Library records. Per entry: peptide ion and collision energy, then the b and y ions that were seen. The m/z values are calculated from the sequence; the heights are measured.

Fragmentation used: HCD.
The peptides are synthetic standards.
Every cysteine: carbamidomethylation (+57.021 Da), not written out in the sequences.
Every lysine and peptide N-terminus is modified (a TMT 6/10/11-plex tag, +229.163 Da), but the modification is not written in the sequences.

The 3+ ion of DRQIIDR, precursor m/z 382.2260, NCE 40
175.119: 100% (y1)
251.153: 11% (b2(2+))
290.146: 16% (y2)
315.182: 12% (b3(2+))
345.197: 18% (b1)
371.724: 5% (b4(2+))
400.741: 5% (y6(2+))
403.230: 28% (y3)
501.298: 14% (b2)
516.314: 11% (y4)
644.373: 6% (y5)
742.441: 2% (b4)

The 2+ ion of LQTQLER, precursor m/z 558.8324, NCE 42
175.119: 100% (y1)
304.162: 7% (y2)
343.254: 33% (b1)
417.246: 5% (y3)
471.313: 37% (b2)
572.361: 24% (b3)
646.352: 7% (y5)
700.419: 36% (b4)
774.410: 11% (y6)
813.503: 8% (b5)
942.546: 9% (b6)

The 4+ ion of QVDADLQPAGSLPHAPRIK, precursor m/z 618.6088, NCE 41
358.229: 17% (b1)
376.276: 16% (y1)
407.279: 4% (y5(2+))
457.297: 11% (b2)
475.809: 3% (y6(2+))
489.360: 4% (y2)
524.335: 41% (y7(2+))
572.324: 27% (b3)
580.877: 6% (y8(2+))
624.393: 4% (y9(2+))
643.361: 10% (b4)
652.904: 23% (y10(2+))
688.422: 28% (y11(2+))
736.949: 48% (y12(2+))
742.514: 8% (y4)
758.388: 100% (b5)
871.472: 13% (b6)
950.610: 3% (y6)
999.531: 6% (b7)
1047.662: 15% (y7)

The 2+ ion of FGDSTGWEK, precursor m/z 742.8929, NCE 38
376.276: 88% (y1)
377.239: 34% (b1)
434.260: 14% (b2)
505.318: 30% (y2)
549.287: 100% (b3)
636.319: 13% (b4)
691.398: 11% (y3)
737.367: 11% (b5)
748.419: 21% (y4)
794.388: 15% (b6)
849.467: 8% (y5)
936.499: 28% (y6)
980.468: 8% (b7)
1051.526: 3% (y7)
1108.547: 12% (y8)

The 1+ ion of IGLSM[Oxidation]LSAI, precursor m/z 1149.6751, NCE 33
203.139: 3% (y2)
343.254: 95% (b1)
400.276: 54% (b2)
403.255: 2% (y4)
513.360: 89% (b3)
600.392: 100% (b4)
747.427: 43% (b5)
807.428: 6% (y8)
860.511: 33% (b6)
947.543: 34% (b7)
1018.580: 24% (b8)

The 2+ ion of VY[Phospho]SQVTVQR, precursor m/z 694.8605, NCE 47
175.119: 100% (y1)
303.178: 19% (y2)
329.239: 37% (b1)
402.246: 11% (y3)
503.294: 13% (y4)
572.268: 22% (b2)
602.362: 5% (y5)
659.300: 22% (b3)
730.421: 4% (y6)
787.359: 43% (b4)
817.453: 10% (y7)
886.427: 6% (b5)
1060.482: 4% (y8)

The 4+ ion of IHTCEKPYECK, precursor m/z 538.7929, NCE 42
240.660: 42% (b2(2+))
291.184: 24% (b3(2+))
343.254: 100% (b1)
371.199: 16% (b4(2+))
376.276: 77% (y1)
409.902: 39% (b6(3+))
435.721: 14% (b5(2+))
442.253: 8% (b7(3+))
463.236: 12% (y5(2+))
480.313: 60% (b2)
536.306: 73% (y2)
539.622: 27% (b9(3+))
581.361: 17% (b3)
614.350: 31% (b6(2+))
641.865: 18% (y6(2+))
665.349: 63% (y3)
706.386: 17% (y7(2+))
786.402: 13% (y8(2+))
828.412: 38% (y4)
925.465: 45% (y5)

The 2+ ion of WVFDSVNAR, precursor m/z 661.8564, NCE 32
175.119: 49% (y1)
246.156: 5% (y2)
416.250: 33% (b1)
515.318: 28% (b2)
546.299: 100% (y5)
777.413: 92% (b4)
808.395: 33% (y7)
864.445: 42% (b5)
907.463: 64% (y8)
963.514: 29% (b6)
1077.557: 23% (b7)
1148.594: 22% (b8)

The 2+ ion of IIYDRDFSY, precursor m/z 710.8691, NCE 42
182.081: 34% (y1)
269.113: 24% (y2)
343.254: 100% (b1)
445.768: 14% (b5(2+))
456.338: 98% (b2)
503.282: 46% (b6(2+))
619.402: 45% (b3)
687.310: 79% (y5)
734.429: 85% (b4)
802.337: 26% (y6)
965.400: 24% (y7)
1078.484: 42% (y8)